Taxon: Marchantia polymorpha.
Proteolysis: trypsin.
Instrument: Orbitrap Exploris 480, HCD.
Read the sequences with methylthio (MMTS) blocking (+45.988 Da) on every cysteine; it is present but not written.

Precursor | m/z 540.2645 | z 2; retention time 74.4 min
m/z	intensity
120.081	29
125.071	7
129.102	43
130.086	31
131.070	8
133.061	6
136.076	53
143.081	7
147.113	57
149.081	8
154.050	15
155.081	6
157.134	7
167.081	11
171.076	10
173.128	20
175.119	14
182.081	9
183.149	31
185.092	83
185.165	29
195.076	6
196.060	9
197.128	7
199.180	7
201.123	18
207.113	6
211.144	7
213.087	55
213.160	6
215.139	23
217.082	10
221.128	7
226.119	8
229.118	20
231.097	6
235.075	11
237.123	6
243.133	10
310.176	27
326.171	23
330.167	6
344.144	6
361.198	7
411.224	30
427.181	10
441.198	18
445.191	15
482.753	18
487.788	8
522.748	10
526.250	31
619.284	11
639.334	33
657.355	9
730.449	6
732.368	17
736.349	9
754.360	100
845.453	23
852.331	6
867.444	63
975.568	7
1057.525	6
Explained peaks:
147.113 y(1)+
310.176 y(2)+
411.224 y(3)+
526.250 y(4)+
639.334 y(5)+
754.360 y(6)+
867.444 y(7)+
482.753 y(8)++
213.087 b(2)+
326.171 b(3)+
441.198 b(4)+
129.102 y(1)-H2O+
130.086 y(1)-NH3+
736.349 y(6)-H2O+
195.076 b(2)-H2O+
185.092 a(2)+
183.149 int(PL-CO)
201.123 int(LD-CO)
211.144 int(PL)
217.082 int(DT)
229.118 int(LD)
330.167 int(IDT)
344.144 int(DID)
445.191 int(DIDT)
136.076 imm Y
Top hit: DPLDIDTYK
Est. probability: 99%
Other possibilities: -
Modified residues: none
Calculated monoisotopic mass: 1078.5183 Da
Precursor error: -3.5 ppm
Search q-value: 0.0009
Organism: Marchantia polymorpha
Measured neutral mass: 1078.514 Da
Stretches of unproven order: none